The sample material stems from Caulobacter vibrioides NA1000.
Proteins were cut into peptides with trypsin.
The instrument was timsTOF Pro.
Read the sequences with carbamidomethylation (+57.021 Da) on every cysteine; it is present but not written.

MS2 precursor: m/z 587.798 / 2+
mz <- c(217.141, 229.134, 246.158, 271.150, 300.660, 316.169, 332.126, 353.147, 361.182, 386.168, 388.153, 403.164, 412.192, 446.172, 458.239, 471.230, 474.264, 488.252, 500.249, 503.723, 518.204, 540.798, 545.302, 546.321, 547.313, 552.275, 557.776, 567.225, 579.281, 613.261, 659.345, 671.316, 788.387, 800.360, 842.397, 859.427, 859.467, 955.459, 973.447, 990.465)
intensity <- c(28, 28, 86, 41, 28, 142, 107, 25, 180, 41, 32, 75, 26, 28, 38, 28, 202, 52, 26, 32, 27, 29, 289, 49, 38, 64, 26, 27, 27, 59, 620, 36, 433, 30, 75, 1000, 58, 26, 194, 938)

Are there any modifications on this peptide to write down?
Negative.

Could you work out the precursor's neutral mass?
Subtract 1.00728 from the m/z and multiply the result by 2: 1173.581 Da.

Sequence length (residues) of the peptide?
Residue count: 11.

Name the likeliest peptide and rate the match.
ALMAENALDAR
Certainty: 99%

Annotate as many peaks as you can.
y2 (246.158), b3 (316.169), MAE internal (332.126), y3 (361.182), AENA internal (386.168), MAEN internal (446.172), y4 (474.264), y5 (545.302), y10^2 (552.275), p-NH3^2 (579.281), b6-NH3 (613.261), y6 (659.345), y7 (788.387), y8-NH3 (842.397), y8 (859.427), y9-NH3 (973.447), y9 (990.465)

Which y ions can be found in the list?
y2, y3, y4, y5, y6, y7, y8, y9 and y10.

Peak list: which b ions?
b3.